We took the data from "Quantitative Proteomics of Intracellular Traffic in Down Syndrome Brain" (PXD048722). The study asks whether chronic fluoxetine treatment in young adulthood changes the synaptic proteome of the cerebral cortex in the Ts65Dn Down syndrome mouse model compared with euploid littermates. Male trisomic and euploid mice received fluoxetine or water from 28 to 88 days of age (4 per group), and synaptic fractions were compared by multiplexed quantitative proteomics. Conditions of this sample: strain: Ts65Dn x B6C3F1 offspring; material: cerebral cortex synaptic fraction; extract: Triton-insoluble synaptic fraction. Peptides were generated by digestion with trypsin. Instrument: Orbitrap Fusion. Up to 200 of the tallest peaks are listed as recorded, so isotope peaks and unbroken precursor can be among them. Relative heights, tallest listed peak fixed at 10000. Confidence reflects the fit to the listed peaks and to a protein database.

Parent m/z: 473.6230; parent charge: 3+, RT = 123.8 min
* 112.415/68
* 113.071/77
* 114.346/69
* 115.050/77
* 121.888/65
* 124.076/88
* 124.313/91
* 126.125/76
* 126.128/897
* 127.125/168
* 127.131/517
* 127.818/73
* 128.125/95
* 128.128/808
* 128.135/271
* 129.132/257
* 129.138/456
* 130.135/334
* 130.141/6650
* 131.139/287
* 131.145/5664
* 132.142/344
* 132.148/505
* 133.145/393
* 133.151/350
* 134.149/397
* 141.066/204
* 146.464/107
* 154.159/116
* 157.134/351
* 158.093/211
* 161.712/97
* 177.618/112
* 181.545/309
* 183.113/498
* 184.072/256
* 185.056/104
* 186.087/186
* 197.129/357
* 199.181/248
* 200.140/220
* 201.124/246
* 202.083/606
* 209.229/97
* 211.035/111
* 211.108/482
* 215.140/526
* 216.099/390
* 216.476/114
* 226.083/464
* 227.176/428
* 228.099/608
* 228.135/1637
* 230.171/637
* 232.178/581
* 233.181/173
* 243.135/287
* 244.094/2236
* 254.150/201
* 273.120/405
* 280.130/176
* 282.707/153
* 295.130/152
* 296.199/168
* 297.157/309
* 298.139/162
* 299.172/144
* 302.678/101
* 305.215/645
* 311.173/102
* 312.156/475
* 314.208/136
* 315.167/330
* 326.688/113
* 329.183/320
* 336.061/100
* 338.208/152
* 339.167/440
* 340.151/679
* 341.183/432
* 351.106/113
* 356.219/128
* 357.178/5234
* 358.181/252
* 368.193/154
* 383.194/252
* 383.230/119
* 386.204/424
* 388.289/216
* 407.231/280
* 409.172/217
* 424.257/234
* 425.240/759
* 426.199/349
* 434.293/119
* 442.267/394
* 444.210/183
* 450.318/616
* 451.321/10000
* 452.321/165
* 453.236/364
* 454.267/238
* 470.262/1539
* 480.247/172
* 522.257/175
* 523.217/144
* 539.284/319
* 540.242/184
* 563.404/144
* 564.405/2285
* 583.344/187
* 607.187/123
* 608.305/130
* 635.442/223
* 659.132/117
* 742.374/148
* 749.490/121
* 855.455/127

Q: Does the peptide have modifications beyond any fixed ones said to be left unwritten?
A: Yes, the peptide bears a TMTpro tag on K10.

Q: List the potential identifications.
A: INEILSNALK[TMTpro]
Match confidence: 0.99
Not ruled out: none found

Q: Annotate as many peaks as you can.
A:
126.125	tag reporter
126.128	tag reporter
127.125	tag reporter
127.131	tag reporter
128.125	tag reporter
128.128	tag reporter
128.135	tag reporter
129.132	tag reporter
129.138	tag reporter
130.135	tag reporter
130.141	tag reporter
131.139	tag reporter
131.145	tag reporter
132.142	tag reporter
132.148	tag reporter
133.145	tag reporter
133.151	tag reporter
134.149	tag reporter
158.093	internal NA-CO
183.113	internal LS-H2O
184.072	internal SN-H2O
186.087	internal NA
199.181	internal IL-CO
200.140	a2
201.124	internal LS
202.083	internal SN
211.108	b2-NH3
215.140	internal EI-CO
216.099	internal NE-CO
226.083	internal NE-H2O
227.176	internal IL
228.135	b2
243.135	internal EI
244.094	internal NE
273.120	internal SNA
282.707	y2++
296.199	internal ILS-H2O
297.157	internal LSN-H2O
299.172	internal NAL
305.215	tag ion
314.208	internal ILS
315.167	internal LSN
329.183	a3
338.208	internal EIL-H2O
339.167	b3-H2O
340.151	b3-NH3
356.219	internal EIL
357.178	b3
358.181	b3 13C
386.204	internal LSNA
434.293	y1-NH3
442.267	a4
451.321	y1
452.321	y1 13C
453.236	b4-NH3
470.262	b4
564.405	y2
583.344	b5
635.442	y3
749.490	y4
855.455	b8